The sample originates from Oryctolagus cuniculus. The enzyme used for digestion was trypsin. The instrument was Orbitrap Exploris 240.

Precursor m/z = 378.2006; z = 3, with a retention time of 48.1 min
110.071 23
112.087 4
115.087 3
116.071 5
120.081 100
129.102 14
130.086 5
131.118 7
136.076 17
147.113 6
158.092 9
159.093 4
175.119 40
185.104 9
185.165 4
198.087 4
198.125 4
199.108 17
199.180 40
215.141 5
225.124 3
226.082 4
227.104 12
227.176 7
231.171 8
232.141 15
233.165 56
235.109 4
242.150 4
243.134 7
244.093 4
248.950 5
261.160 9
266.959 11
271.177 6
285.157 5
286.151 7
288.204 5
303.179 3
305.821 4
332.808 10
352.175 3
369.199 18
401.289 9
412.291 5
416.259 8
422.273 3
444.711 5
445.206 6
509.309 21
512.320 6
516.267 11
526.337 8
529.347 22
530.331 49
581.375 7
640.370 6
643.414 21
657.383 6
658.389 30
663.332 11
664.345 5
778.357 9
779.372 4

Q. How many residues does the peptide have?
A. Peptide length = 9 residues.

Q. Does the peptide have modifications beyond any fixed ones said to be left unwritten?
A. No, none to report.

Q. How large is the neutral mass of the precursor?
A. The m/z less the proton mass (1.00728), all multiplied by 3, is 1131.580 Da.

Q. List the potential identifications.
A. LLQDFFHGR - 99%

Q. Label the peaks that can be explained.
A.
Imm-H	110.071
Imm-R-NH3	112.087
Imm-F	120.081
y1-NH3	158.092
y1	175.119
y3^2	185.104
a2	199.180
b2	227.176
y2	232.141
y3-NH3	352.175
y3	369.199
y7-H2O^2	444.711
y7-NH3^2	445.206
y4	516.267
y5	663.332
y6	778.357

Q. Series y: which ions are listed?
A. y1, y2, y3, y4, y5 and y6.

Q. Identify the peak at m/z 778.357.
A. It is y6 at m/z 778.357: the last 6 residues (DFFHGR), charge 1+.

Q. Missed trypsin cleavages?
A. Missed sites: 0.

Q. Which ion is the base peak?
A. m/z 120.081, ion Imm-F, the immonium ion of phenylalanine.